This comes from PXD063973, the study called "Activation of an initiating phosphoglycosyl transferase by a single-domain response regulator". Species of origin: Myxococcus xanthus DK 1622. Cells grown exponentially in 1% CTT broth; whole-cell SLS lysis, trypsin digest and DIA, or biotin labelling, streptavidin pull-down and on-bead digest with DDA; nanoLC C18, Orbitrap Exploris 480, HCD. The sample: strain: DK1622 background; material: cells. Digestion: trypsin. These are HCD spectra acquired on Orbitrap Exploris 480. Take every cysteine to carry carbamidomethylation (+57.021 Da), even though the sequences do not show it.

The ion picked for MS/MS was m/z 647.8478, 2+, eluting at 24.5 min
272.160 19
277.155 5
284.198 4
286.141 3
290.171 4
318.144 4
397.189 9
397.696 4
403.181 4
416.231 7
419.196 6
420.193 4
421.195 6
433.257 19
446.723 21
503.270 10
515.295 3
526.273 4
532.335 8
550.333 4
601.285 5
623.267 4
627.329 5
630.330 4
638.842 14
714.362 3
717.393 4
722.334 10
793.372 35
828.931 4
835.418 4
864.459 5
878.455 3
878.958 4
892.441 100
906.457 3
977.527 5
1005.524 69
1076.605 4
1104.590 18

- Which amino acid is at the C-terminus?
  That is threonine (T).

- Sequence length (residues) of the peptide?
  Peptide length = 12 residues.

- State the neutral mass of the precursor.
  Neutral mass: 1293.681 Da; formula: (m/z − 1.00728) × 2.

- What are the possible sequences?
  KYDTDVAVIVAT
Match probability: 0.99
Close rivals: none

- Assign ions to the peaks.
  y3 = 290.171, b5 = 623.267, b6 = 722.334, b7 = 793.372, b7^2 = 397.189, b8 = 892.441, b8^2 = 446.723, b9 = 1005.524, b9^2 = 503.270, b10 = 1104.590, y3-H2O = 272.160, a9 = 977.527, parent-H2O^2 = 638.842, internal-AVI = 284.198, internal-DVA = 286.141

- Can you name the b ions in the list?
  b5, b6, b7, b8, b9 and b10.

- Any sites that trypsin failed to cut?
  Missed sites: 1, after K1.

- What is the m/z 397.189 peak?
  At m/z 397.189: b7^2, corresponding to the first 7 residues (KYDTDVA), charge 2+.